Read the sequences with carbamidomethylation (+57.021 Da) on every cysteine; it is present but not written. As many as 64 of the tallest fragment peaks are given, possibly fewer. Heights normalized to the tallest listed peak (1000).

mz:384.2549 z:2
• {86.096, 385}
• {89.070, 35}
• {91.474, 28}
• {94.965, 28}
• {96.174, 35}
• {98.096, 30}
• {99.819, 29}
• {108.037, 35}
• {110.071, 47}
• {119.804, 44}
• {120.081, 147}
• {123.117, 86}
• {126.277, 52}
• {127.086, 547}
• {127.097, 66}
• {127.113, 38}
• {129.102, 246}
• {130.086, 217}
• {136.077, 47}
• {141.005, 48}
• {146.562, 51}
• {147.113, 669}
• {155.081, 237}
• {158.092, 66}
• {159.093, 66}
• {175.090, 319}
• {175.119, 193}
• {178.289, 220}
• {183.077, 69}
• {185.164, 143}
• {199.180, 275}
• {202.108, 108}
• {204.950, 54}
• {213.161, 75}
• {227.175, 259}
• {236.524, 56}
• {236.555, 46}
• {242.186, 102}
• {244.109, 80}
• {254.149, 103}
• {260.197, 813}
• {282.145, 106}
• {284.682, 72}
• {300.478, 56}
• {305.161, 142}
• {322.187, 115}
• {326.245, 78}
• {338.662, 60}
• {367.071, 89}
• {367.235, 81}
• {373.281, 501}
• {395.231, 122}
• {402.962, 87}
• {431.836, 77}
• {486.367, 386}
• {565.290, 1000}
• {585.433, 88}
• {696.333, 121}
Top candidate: (-18.01)-EAVLLLK
Confidence in the match: leaning, 75%
Precursor neutral mass: 766.495 Da
Ion assignments: 86.096 (imm L/I), 129.102 (y1-H2O), 130.086 (y1-NH3), 147.113 (y1), 155.081 (a2), 183.077 (b2), 242.186 (y2-H2O), 254.149 (a3), 260.197 (y2), 282.145 (b3), 326.245 (internal-VLL), 367.235 (a4), 373.281 (y3), 395.231 (b4), 486.367 (y4), 585.433 (y5)

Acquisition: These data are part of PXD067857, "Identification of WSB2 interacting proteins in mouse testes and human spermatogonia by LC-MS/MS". Species in the dataset: Homo sapiens and Mus musculus. Experimental condition: material: spermatogonia cell line lysate; treatment: control IgG pull-down. The protease here was trypsin. Acquisition was done on Orbitrap Fusion Lumos. The software merged each recognised isotope cluster into one peak at charge 1.